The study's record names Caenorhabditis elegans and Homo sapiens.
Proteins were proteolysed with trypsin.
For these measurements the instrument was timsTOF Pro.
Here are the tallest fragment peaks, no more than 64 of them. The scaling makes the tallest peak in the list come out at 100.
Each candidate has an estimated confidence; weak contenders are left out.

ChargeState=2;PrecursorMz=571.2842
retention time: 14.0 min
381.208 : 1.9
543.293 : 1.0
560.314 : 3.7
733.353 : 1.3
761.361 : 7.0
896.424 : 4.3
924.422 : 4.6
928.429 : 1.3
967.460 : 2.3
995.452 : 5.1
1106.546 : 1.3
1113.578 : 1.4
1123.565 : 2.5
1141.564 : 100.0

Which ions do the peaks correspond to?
{"y3+ +YAK": 381.208, "y7+": 928.429, "b5+": 543.293, "b6+ +W(+31.99)": 761.361, "b7+ +Y": 924.422, "b8+ +A": 995.452, "a7+": 896.424, "a8+": 967.460, "parent+": 1141.564}

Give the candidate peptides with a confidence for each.
1. GRDLTW(+31.99)YAK 0.90

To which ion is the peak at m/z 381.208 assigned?
Peak m/z 381.208 -> y3+: the last 3 residues (YAK), charge 1+.

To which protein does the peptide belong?
Multiple myeloma tumor-associated protein 2 (MMTAG2, Q9BU76, Homo sapiens), residues 45 to 53.